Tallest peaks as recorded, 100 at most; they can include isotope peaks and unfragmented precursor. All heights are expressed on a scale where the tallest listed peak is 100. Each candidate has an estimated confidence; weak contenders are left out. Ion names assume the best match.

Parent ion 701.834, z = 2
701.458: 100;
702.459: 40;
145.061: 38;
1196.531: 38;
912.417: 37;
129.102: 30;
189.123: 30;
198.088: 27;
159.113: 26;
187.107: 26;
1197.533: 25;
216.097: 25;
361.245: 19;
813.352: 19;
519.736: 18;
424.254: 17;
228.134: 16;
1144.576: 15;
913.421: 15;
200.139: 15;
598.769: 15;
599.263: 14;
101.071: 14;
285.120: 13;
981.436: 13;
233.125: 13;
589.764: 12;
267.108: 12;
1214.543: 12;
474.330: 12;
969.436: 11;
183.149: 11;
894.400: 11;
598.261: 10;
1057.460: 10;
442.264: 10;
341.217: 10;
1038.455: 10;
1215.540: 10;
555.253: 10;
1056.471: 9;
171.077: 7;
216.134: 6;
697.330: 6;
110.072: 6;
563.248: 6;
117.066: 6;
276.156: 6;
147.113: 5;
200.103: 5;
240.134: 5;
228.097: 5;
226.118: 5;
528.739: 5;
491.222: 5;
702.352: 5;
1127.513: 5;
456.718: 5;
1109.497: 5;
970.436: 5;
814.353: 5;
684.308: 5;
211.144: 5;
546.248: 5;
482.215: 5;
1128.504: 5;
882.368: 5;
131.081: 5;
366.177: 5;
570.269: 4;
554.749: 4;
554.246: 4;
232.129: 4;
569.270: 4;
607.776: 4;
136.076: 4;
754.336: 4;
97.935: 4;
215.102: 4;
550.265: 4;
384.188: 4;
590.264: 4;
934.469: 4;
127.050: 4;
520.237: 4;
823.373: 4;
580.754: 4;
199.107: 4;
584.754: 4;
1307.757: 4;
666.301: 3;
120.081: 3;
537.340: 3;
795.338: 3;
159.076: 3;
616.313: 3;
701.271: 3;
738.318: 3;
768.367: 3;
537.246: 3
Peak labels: 145.061 b2, 1196.531 b13-H2O, 912.417 b9, 189.123 y2, 198.088 b3-H2O, 159.113 internal-SV-CO, 187.107 internal-SV, 1197.533 b13-H2O+i, 216.097 b3, 813.352 b8, 519.736 b11-H2O^2, 913.421 b9+i, 598.769 b13-H2O^2, 1214.543 b13, 969.436 b10, 894.400 b9-H2O, 598.261 internal-PSHFE, 1038.455 b11-H2O, 1215.540 b13+i, 555.253 b12-H2O^2, 1056.471 b11, 697.330 internal-PSHFEV, 110.072 imm(H), 117.066 a2, 276.156 y3, 528.739 b11^2, 1127.513 b12, 456.718 b9^2, 1109.497 b12-H2O, 970.436 b10+i, 814.353 b8+i, 684.308 b7, 131.081 internal-SA-CO, 607.776 b13^2, 127.050 b2-H2O, 520.237 b11-H2O^2+i, 666.301 b7-H2O, 120.081 imm(F), 795.338 b8-H2O, 159.076 internal-SA, 537.246 b6
Peptide call: GSAPSHFEVGSASVA
Posterior probability: 99%
Modified residues: none; Elemental formula: C60H91N17O22; Calculated mass: 1401.6525 Da; Backbone bonds with an ion: 10 of 14; Species: Nematostella vectensis; Peptide ends: one end was not made by the enzyme; Order not fixed by the main ion series: G1-S2, P4-H6, V14-A15

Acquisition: The sample analysed here came from Nematostella vectensis. The protein sample was treated with trypsin for digestion. Fragmentation by HCD; spectra measured on Q Exactive.